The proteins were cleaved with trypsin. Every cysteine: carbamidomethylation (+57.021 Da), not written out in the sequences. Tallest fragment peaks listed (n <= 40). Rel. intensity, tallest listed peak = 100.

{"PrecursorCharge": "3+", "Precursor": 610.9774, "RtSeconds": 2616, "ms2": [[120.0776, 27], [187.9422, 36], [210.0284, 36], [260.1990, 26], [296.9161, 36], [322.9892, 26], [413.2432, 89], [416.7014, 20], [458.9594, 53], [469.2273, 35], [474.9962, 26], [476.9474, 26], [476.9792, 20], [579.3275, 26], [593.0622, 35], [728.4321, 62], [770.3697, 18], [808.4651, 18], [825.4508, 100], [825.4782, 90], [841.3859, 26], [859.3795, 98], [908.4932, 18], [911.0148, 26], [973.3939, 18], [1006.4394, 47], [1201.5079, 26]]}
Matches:
  TKEEENQFPPIEEIK [good, 90%]
Elemental formula: C81H127N19O29 | Calculated monoisotopic mass: 1829.9047 Da | Backbone bonds with an ion: 4 of 14
Fragment matches:
260.20,y2
413.24,y7++
728.43,y6
808.47,y7-NH3
825.48,y7
841.39,b7-H2O
859.38,b7
1006.44,b8